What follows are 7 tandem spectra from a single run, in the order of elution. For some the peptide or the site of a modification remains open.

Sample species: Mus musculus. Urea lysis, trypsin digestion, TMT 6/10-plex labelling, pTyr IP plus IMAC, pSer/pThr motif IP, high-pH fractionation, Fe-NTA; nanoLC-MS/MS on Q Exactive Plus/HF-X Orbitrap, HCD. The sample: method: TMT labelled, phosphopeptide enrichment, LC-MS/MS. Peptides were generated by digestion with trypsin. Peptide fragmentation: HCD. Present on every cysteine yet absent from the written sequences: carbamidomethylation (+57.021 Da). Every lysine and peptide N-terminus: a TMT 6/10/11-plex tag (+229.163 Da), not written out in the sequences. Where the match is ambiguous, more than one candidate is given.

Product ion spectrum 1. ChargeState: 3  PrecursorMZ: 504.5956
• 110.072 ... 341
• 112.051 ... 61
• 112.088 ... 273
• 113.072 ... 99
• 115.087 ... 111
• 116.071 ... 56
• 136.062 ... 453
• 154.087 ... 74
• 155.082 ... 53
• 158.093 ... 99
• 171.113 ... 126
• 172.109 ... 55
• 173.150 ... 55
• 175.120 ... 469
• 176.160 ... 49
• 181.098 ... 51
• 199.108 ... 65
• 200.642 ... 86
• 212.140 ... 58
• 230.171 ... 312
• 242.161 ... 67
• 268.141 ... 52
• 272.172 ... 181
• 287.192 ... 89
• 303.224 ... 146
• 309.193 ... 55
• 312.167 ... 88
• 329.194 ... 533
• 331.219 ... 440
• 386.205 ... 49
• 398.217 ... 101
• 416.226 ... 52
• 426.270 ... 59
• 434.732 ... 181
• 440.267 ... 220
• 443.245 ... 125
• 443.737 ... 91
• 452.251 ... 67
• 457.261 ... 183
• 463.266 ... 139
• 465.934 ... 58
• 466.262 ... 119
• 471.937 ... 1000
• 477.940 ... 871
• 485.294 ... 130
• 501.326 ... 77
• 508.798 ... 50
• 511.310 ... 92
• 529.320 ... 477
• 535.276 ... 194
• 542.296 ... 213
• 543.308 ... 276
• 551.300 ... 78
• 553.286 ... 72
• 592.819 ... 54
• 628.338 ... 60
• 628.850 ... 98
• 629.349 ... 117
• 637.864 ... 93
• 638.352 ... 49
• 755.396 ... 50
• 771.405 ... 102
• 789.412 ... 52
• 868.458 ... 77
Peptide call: TPTPPRHS[Phospho]PGR, probability 0.99
Annotation: imm H 110.072, imm R-NH3 112.088, internal-PG 155.082, y1-NH3 158.093, internal-PT-CO 171.113, y1 175.120, internal-PT-H2O 181.098, internal-PT 199.108, whole tag 230.171, y5-H3PO4²⁺ 268.141, a1 303.224, y3-NH3 312.167, y3 329.194, b1 331.219, y4-H3PO4 398.217, b6²⁺ 440.267, y8-H3PO4²⁺ 443.245, precursor-H3PO4³⁺ 471.937, a3 501.326, b7²⁺ 508.798, b3-H2O 511.310, b3 529.320, y5-H3PO4 535.276, y10-H3PO4²⁺ 542.296, b8-H3PO4²⁺ 543.308

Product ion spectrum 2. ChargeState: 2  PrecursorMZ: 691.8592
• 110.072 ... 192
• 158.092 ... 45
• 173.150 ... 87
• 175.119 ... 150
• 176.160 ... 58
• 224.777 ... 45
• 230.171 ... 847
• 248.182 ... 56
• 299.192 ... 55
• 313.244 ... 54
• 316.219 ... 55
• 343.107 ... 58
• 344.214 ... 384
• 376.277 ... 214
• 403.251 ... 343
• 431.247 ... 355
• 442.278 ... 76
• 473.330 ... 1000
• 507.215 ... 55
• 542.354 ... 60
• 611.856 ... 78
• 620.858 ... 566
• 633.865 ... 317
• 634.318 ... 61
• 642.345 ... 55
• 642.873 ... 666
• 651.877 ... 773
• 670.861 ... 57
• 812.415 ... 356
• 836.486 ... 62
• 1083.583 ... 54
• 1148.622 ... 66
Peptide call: NSPNTS[Phospho]PK, probability 0.95
Annotation: whole tag 230.171, a1 316.219, b1 344.214, y1 376.277, a2 403.251, b2 431.247, y2 473.330, y3-H3PO4 542.354, b4 642.345, precursor-H3PO4²⁺ 642.873, b6-H3PO4 812.415

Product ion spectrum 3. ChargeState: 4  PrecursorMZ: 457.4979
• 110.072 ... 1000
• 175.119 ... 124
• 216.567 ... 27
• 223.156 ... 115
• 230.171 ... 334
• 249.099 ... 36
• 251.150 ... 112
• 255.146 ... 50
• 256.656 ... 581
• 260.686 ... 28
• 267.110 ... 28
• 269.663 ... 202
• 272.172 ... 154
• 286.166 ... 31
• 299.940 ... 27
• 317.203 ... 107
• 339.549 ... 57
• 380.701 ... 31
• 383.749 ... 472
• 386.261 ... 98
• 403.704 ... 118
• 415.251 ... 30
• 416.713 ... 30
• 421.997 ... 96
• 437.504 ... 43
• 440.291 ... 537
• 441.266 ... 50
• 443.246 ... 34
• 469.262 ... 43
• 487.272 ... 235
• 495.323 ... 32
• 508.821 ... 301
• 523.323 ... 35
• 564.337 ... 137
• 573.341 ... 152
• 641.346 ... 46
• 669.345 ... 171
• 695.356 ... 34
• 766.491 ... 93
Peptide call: STS[Phospho]PEHLHKPR, probability 0.80; or ST[Phospho]SPEHLHKPR, probability 0.15
Same sequence; the site is what is uncertain.
Annotation for the first candidate: imm H 110.072, y1 175.119, internal-HL-CO 223.156, whole tag 230.171, internal-EH-H2O 249.099, internal-HL 251.150, y2-NH3 255.146, internal-EH 267.110, y2 272.172, b1 317.203, y6³⁺ 339.549, y4²⁺ 383.749, y5²⁺ 440.291, b3-H3PO4 487.272, internal-HK 495.323, y6²⁺ 508.821, y7-H2O²⁺ 564.337, y7²⁺ 573.341, y4 766.491

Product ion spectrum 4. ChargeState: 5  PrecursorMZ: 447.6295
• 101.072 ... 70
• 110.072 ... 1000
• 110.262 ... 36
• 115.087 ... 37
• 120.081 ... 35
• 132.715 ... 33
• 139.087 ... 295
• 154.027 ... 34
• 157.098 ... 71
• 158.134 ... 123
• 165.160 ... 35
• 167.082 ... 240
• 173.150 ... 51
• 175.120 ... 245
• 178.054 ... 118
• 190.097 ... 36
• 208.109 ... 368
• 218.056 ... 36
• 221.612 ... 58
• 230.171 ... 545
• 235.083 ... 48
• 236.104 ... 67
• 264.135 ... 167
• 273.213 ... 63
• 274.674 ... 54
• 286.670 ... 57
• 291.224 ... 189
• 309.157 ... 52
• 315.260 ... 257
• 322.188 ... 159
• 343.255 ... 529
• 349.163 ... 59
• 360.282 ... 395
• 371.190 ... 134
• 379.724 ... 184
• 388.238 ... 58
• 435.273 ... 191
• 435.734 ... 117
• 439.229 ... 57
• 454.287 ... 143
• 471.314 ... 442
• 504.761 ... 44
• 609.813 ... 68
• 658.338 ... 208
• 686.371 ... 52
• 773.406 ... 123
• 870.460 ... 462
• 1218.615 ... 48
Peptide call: IQPSS[Phospho]PPPNHPSNHLFR, probability 0.85; or IQPS[Phospho]SPPPNHPSNHLFR, probability 0.15
Same sequence; the site is what is uncertain.
Annotation for the first candidate: imm Q 101.072, imm H 110.072, imm F 120.081, y1 175.120, whole tag 230.171, y4²⁺ 286.670, internal-PPN 309.157, a1 315.260, y2 322.188, b1 343.255, internal-PNH 349.163, y3 435.273, y7²⁺ 435.734, y11³⁺ 439.229, b2-NH3 454.287, b2 471.314, y10²⁺ 609.813, y11²⁺ 658.338, y5 686.371, y6 773.406, y7 870.460, y10 1218.615

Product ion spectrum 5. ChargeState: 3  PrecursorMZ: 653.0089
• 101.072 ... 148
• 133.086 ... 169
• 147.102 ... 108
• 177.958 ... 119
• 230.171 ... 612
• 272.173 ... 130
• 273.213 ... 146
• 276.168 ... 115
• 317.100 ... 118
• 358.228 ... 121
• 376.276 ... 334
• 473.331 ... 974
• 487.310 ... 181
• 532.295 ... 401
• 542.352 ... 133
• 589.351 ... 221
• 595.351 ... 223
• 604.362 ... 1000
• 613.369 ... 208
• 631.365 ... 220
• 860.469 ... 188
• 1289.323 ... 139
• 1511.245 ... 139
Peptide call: QSSVTQVTEQS[Phospho]PK, probability 0.98
Annotation: imm Q 101.072, whole tag 230.171, b1 358.228, y1 376.276, y2 473.331, b3 532.295, y3-H3PO4 542.352, b4 631.365, b6 860.469

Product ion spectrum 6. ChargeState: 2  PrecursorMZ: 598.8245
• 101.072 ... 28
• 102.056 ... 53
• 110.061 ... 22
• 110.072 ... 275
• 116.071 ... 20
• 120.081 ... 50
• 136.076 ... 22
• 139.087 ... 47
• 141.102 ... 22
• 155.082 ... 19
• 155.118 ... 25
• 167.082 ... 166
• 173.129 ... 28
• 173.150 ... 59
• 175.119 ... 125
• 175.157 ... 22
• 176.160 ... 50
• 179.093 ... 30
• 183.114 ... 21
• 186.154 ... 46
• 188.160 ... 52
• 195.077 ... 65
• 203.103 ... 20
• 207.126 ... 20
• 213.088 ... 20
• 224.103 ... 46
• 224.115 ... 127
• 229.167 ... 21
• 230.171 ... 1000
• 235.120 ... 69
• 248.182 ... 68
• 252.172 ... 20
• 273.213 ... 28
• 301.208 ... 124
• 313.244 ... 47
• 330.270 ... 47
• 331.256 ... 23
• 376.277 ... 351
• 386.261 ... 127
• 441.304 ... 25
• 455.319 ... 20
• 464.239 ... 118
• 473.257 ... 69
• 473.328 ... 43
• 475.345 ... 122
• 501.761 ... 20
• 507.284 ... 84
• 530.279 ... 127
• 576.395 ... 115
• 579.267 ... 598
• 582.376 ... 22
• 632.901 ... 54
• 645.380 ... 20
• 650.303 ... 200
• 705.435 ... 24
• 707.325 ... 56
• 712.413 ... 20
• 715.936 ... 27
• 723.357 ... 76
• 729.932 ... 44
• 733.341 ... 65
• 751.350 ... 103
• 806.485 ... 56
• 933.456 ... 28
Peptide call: M[Oxidation]SDAGGGK, probability 0.98
Annotation: whole tag 230.171, y1 376.277, b2 464.239, b3 579.267, b4 650.303, b5 707.325

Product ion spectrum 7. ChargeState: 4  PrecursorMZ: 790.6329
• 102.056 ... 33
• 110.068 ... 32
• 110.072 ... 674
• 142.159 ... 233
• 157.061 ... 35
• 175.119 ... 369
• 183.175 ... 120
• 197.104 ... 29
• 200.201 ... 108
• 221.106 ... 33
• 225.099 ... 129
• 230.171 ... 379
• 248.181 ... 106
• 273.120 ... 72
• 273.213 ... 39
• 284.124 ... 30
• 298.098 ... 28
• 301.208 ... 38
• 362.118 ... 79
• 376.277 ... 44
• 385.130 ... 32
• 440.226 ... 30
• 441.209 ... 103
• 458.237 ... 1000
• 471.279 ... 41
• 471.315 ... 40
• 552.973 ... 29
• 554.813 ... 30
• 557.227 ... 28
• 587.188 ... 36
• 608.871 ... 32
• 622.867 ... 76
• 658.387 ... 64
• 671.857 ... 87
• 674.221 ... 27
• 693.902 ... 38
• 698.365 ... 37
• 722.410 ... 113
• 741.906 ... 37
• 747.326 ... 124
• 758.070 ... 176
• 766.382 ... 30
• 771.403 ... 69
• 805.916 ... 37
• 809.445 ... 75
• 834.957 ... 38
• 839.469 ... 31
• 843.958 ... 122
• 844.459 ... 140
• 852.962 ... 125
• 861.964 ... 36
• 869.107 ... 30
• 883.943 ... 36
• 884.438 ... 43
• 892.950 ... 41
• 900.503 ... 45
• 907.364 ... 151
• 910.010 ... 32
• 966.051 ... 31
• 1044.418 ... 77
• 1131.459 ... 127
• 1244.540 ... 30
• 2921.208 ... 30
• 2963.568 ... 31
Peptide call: ATS[Phospho]LKSSEAAGSSSLISHCSSDPADR, probability 0.50; or AT[Phospho]SLKSSEAAGSSSLISHCSSDPADR, probability 0.45
Same sequence; the site is what is uncertain.
Annotation for the first candidate: imm E 102.056, imm H 110.072, y1 175.119, internal-SH-CO 197.104, y4-NH3²⁺ 221.106, internal-SH 225.099, whole tag 230.171, y2-NH3 273.120, a1 273.213, internal-DPA 284.124, internal-HC 298.098, b1 301.208, internal-SHC 385.130, y4-H2O 440.226, y4-NH3 441.209, y4 458.237, b3-H3PO4 471.279, b5-H3PO4²⁺ 471.315, b6-H2O²⁺ 554.813, y10-H2O²⁺ 557.227, b8-H3PO4²⁺ 622.867, b9-H3PO4²⁺ 658.387, b8²⁺ 671.857, b10-H3PO4²⁺ 693.902, b9-H2O²⁺ 698.365, b11-H3PO4²⁺ 722.410, y7 747.326, b11²⁺ 771.403, b12-H2O²⁺ 805.916, b13-H3PO4²⁺ 809.445, b14-H3PO4²⁺ 852.962, b14-H2O²⁺ 892.950, y8 907.364, b16-H3PO4²⁺ 966.051, y9 1044.418, y10 1131.459, y11 1244.540